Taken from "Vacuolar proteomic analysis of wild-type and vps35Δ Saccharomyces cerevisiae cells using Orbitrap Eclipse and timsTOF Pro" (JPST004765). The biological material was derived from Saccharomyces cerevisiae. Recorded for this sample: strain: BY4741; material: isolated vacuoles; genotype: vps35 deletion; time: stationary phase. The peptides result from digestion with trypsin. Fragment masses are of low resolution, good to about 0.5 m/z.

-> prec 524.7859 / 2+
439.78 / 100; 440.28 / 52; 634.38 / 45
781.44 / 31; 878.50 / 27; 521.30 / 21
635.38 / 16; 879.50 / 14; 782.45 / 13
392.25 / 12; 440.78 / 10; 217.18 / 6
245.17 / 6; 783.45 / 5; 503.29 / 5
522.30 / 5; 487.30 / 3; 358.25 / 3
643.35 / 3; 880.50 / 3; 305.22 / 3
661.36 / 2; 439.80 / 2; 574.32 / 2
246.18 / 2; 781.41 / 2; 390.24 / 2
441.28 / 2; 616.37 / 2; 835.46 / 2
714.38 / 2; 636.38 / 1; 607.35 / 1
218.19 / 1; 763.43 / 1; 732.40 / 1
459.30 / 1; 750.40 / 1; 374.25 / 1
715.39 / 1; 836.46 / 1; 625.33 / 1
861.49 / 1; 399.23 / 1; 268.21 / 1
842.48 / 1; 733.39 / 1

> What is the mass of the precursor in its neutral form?
1047.557 Da, obtained as 2 × (m/z − 1.00728).

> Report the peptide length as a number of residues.
The peptide is 10 residues long.

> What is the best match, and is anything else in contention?
GIPFIESSAK - confident, 99%

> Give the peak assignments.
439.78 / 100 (y8^2); 440.28 / 52 (unknown); 634.38 / 45 (y6)
781.44 / 31 (y7); 878.50 / 27 (y8); 521.30 / 21 (y5)
635.38 / 16 (y6+i); 879.50 / 14 (y8+i); 782.45 / 13 (y7+i)
392.25 / 12 (y4); 440.78 / 10 (unknown); 217.18 / 6 (unknown)
245.17 / 6 (unknown); 783.45 / 5 (unknown); 503.29 / 5 (y5-H2O)
522.30 / 5 (y5+i); 487.30 / 3 (y9-H2O^2); 358.25 / 3 (unknown)
643.35 / 3 (unknown); 880.50 / 3 (unknown); 305.22 / 3 (y3)
661.36 / 2 (unknown); 439.80 / 2 (unknown); 574.32 / 2 (unknown)
246.18 / 2 (unknown); 781.41 / 2 (unknown); 390.24 / 2 (unknown)
441.28 / 2 (unknown); 616.37 / 2 (unknown); 835.46 / 2 (unknown)
714.38 / 2 (unknown); 636.38 / 1 (unknown); 607.35 / 1 (unknown)
218.19 / 1 (unknown); 763.43 / 1 (unknown); 732.40 / 1 (unknown)
459.30 / 1 (unknown); 750.40 / 1 (unknown); 374.25 / 1 (unknown)
715.39 / 1 (unknown); 836.46 / 1 (unknown); 625.33 / 1 (unknown)
861.49 / 1 (unknown); 399.23 / 1 (unknown); 268.21 / 1 (unknown)
842.48 / 1 (unknown); 733.39 / 1 (unknown)

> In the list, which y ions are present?
y3, y4, y5, y6, y7 and y8.

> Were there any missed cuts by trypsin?
Zero.